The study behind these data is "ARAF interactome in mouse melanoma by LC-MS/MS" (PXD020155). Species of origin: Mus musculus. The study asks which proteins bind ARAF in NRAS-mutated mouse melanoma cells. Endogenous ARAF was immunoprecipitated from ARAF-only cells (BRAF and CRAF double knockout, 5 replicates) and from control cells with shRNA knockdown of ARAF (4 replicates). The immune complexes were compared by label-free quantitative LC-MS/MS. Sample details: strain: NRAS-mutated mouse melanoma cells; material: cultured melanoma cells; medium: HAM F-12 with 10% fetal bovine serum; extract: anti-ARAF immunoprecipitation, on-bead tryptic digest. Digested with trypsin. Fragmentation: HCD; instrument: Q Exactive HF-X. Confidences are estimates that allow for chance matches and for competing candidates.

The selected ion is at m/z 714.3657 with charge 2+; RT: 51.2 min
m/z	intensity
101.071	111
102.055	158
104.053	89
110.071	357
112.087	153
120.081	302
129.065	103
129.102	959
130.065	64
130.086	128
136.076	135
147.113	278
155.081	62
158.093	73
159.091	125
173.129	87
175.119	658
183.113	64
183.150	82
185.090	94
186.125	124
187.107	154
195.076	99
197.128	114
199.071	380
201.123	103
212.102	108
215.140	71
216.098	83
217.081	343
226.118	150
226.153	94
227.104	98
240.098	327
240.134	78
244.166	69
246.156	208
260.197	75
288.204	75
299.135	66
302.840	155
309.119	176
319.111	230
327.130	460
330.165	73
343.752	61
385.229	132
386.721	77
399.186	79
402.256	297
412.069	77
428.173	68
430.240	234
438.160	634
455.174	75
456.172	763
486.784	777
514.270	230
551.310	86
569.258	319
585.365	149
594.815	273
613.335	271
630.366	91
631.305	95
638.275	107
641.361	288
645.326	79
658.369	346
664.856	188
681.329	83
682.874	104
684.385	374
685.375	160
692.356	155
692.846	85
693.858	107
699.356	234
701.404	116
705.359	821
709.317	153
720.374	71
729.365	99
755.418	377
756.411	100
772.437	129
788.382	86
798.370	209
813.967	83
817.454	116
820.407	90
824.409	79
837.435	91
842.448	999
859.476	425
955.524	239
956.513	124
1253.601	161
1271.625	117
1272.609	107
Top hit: (-17.03)-QQSEISAAVERAR (0.99)
Formula: C58H98N20O22
Theoretical neutral mass: 1426.7165 Da
Explained intensity: 60%
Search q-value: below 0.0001
Neutral mass: 1426.717 Da
Labelled peaks:
101.07	immonium Q
102.06	immonium E
112.09	immonium R-NH3
158.09	y1-NH3
173.13	int. IS-CO
175.12	y1
183.11	int. IS-H2O
199.07	int. SE-H2O
201.12	int. IS
212.10	a2
216.10	int. QS
217.08	int. SE
240.10	b2
246.16	y2
299.14	a3
309.12	b3-H2O
327.13	b3
330.17	int. SEI
385.23	y3-NH3
386.72	y7++
402.26	y3
430.24	y8++
438.16	b4-H2O
456.17	b4
486.78	y9++
514.27	y4-NH3
551.31	y10++
569.26	b5
594.82	y11++
613.34	y5-NH3
630.37	y5
638.28	b6-H2O
684.39	y6-NH3
701.40	y6
705.36	parent-H2O++
709.32	b7-H2O
755.42	y7-NH3
772.44	y7
798.37	b8
842.45	y8-NH3
859.48	y8
955.52	y9-NH3
1253.60	b12